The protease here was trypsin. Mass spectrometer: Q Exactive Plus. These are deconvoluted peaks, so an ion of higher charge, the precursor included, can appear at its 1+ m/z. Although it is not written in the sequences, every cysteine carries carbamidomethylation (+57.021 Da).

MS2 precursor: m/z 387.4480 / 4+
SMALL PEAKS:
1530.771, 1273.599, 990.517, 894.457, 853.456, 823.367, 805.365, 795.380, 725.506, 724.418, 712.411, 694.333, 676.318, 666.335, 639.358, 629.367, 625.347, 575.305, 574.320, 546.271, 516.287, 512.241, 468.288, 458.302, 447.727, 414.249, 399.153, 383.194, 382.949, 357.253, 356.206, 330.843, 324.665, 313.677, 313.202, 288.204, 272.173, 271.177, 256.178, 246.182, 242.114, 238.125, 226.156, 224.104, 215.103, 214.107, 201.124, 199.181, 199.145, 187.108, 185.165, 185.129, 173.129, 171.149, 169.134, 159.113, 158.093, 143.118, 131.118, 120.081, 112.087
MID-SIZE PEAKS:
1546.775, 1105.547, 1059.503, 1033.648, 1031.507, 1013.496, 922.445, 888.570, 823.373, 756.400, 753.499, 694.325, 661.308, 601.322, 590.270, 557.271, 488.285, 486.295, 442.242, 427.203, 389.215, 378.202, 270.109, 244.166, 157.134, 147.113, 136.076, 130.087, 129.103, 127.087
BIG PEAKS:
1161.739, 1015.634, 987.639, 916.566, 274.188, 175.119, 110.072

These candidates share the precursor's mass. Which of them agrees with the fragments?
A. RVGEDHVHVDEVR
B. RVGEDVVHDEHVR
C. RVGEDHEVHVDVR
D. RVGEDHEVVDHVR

C
How many b and y ions does each candidate match? 12 for A, 11 for B, 19 for C and 16 for D.

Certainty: 99%
What each peak is: 110.072 = imm(H) | 112.087 = imm(R-NH3) | 120.081 = b2-NH3^2 | 158.093 = y1-NH3 | 175.119 = y1 | 256.178 = b2 | 274.188 = y2 | 313.202 = b3 | 330.843 = y8^3 | 382.949 = parent-H2O^4 | 383.194 = parent-NH3^4 | 389.215 = y3 | 414.249 = a4 | 442.242 = b4 | 488.285 = y4 | 557.271 = b5 | 625.347 = y5 | 666.335 = a6 | 676.318 = b6-H2O | 694.325 = b6 | 724.418 = y6 | 795.380 = a7 | 805.365 = b7-H2O | 823.367 = b7 | 853.456 = y7 | 922.445 = b8 | 990.517 = y8 | 1031.507 = a9 | 1059.503 = b9 | 1105.547 = y9 | 1273.599 = b11 | 1546.775 = parent